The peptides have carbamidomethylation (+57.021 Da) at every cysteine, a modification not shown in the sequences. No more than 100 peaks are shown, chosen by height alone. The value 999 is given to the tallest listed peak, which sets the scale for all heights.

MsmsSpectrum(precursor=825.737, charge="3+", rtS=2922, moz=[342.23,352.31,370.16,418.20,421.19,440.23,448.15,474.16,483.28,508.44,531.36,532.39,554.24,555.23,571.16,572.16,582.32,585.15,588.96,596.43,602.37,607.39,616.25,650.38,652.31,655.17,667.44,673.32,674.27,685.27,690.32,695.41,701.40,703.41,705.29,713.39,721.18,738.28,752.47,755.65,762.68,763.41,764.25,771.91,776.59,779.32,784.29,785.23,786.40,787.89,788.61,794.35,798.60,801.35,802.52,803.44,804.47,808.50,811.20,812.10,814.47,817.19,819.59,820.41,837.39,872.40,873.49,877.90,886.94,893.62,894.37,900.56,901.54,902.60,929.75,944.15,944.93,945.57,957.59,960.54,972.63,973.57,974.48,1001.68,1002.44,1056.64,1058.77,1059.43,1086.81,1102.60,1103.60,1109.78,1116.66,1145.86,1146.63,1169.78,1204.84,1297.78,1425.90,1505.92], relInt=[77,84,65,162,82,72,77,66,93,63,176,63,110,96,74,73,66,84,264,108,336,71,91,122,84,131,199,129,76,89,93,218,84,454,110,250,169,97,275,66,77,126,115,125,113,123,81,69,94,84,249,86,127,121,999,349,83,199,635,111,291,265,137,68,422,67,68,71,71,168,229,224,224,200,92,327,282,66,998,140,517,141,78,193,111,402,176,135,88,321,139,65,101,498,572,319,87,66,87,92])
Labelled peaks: 418.20: y3+ +NER | 531.36: y4+ +I | 602.37: y5+ +A | 703.41: y6+ +T | 352.31: y6++ | 802.52: y7+ +V | 901.54: y8+ +V | 972.63: y9+ +A | 721.18: y13++ | 771.91: y14++ +T | 893.62: y16++ +FP | 944.15: y17++ +T | 1001.68: y18++ +D | 1058.77: y19++ +N | 1145.86: y21++ +SS | 474.16: b5+ | 690.32: b7+ +DT | 554.24: b11++ | 752.47: b14++ +M[Oxidation]HI | 787.89: b15++ +A | 886.94: b17++ +VV | 1086.81: b21++ | 762.68: y14-H2O++ | 342.23: b4-H2O+ | 571.16: b6-H2O+ | 673.32: b7-NH3+ | 877.90: b17-H2O++ | 837.39: b8+ or b16++ | 532.39: y4+ iso1 | 803.44: y7+ iso1 | 973.57: y9+ iso1
Ranked matches:
#1 GQSSNDTFPTAM[Oxidation]HIAVVTAINER [almost certain]
Mods: oxidation on M12; Formula: C104H167N31O37S; Monoisotopic mass: 2474.1860 Da; Matched intensity: 38%; Cleavages seen: 16 of 22; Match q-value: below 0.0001; Protein's organism: Cutibacterium granulosum

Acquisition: The biological material was derived from Cutibacterium granulosum DSM 20700. Digest: trypsin. Instrument and fragmentation method: Orbitrap Fusion Lumos, CID. Fragment tolerance: 0.5 m/z.